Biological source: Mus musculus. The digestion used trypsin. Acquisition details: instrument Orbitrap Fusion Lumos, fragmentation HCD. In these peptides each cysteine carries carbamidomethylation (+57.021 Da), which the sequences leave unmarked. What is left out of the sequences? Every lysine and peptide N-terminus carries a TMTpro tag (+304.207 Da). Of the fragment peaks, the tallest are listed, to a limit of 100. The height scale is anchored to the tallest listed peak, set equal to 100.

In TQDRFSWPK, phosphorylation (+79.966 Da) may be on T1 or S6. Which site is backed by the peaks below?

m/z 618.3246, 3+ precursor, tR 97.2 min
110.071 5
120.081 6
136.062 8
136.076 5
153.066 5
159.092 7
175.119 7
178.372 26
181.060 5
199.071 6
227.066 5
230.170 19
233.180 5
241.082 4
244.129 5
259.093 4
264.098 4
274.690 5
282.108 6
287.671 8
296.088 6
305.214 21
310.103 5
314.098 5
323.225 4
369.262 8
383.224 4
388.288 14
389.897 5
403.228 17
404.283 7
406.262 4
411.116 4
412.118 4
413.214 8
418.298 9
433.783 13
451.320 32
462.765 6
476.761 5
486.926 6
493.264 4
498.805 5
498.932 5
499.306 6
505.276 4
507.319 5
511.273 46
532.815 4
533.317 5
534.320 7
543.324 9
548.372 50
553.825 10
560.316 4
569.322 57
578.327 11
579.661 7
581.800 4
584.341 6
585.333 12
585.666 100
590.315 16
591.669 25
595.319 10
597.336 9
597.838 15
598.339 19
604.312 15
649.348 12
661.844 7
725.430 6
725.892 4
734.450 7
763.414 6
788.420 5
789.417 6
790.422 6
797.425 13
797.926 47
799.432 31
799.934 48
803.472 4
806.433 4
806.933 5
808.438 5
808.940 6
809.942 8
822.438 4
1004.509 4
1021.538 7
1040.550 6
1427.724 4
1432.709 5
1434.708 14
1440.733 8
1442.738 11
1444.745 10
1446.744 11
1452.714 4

Site: S6. Peptide: TQDRFS(ph)WPK. When tested against b4(2+) at 403.228, b2 at 534.320 and b3 at 649.348, the placement at S6 holds and the placement at T1 does not.

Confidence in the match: 0.99
Annotated peaks: 120.081: immonium F | 159.092: immonium W | 274.690: y2(2+) | 305.214: whole tag | 403.228: b4(2+) | 406.262: b1 | 451.320: y1 | 476.761: b5(2+) | 511.273: b6-H3PO4(2+) | 534.320: b2 | 548.372: y2 | 553.825: y6-H3PO4(2+) | 585.666: parent-H3PO4(3+) | 604.312: b7-H3PO4(2+) | 649.348: b3 | 734.450: y3 | 788.420: b4-NH3 | 803.472: y4-H3PO4 | 1021.538: b6-H3PO4